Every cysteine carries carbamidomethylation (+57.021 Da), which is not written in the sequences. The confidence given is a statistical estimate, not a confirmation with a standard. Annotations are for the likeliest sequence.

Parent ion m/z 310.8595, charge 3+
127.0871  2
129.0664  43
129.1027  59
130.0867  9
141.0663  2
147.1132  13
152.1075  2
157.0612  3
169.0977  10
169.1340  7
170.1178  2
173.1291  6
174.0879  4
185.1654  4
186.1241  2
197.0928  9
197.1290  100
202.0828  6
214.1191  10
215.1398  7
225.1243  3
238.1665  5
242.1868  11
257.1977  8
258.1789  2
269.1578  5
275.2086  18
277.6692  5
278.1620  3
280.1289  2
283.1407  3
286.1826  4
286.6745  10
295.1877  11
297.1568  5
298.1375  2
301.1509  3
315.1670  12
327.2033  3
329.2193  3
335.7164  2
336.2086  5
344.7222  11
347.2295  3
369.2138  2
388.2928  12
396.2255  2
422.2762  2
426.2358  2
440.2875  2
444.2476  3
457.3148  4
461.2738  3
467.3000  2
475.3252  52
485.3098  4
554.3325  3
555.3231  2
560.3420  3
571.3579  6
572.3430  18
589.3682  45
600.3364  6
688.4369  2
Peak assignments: {"y1": 147.1132, "y2": 275.2086, "y3": 388.2928, "y4": 475.3252, "y4^2+": 238.1665, "y5": 589.3682, "y5^2+": 295.1877, "y5^3+": 197.1290, "y6": 688.4369, "y6^2+": 344.7222, "y1-18": 129.1027, "y1-17": 130.0867, "y2-18": 257.1977, "y2-17": 258.1789, "y4-18": 457.3148, "y5-18": 571.3579, "y5-17": 572.3430, "y5-18^2+": 286.1826, "y5-17^2+": 286.6745, "y6-18^2+": 335.7164, "y6-17^2+": 336.2086, "b2-18": 225.1243, "a2": 215.1398, "int. VNS-18": 283.1407, "int. NSL-18": 297.1568, "int. VNS": 301.1509, "int. NSL": 315.1670, "int. IVN": 327.2033, "int. SLK": 329.2193}
Peptide call: EIVNSLKK (firm, 99%)
Mods: none; Formula: C41H75N11O13; Error: +2.2 ppm; Stretches of unproven order: E1-I2

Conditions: In terms of species, the sample is from Homo sapiens. Protein cleavage by trypsin. Peptide fragmentation: HCD.